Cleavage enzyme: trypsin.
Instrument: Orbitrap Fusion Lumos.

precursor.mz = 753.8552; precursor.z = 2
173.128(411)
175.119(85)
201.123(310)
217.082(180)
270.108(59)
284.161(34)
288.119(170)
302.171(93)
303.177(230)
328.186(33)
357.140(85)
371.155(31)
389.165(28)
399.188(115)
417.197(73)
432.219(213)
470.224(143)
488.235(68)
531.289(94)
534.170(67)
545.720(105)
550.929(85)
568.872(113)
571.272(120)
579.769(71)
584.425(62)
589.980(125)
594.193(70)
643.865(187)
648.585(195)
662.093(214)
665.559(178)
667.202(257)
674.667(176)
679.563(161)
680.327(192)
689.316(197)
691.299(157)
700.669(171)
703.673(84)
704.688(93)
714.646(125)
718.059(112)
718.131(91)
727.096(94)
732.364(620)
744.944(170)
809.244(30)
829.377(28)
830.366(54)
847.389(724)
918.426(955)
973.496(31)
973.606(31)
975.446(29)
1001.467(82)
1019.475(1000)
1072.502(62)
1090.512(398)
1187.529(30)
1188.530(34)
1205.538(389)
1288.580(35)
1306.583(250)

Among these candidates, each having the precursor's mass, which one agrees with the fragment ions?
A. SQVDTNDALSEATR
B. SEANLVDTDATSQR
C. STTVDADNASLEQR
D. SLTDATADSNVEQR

SLTDATADSNVEQR, candidate D.

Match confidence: 99%
Ion assignments:
mz,ion
173.128,a2
175.119,y1
201.123,b2
217.082,int(TD)
270.108,int(TDA-H2O)
284.161,b3-H2O
288.119,int(TDA)
302.171,b3
303.177,y2
389.165,int(TDAT)
399.188,b4-H2O
417.197,b4
432.219,y3
470.224,b5-H2O
488.235,b5
531.289,y4
571.272,b6-H2O
732.364,y6
829.377,y7-H2O
830.366,y7-NH3
847.389,y7
918.426,y8
1001.467,y9-H2O
1019.475,y9
1072.502,y10-H2O
1090.512,y10
1205.538,y11
1288.580,y12-H2O
1306.583,y12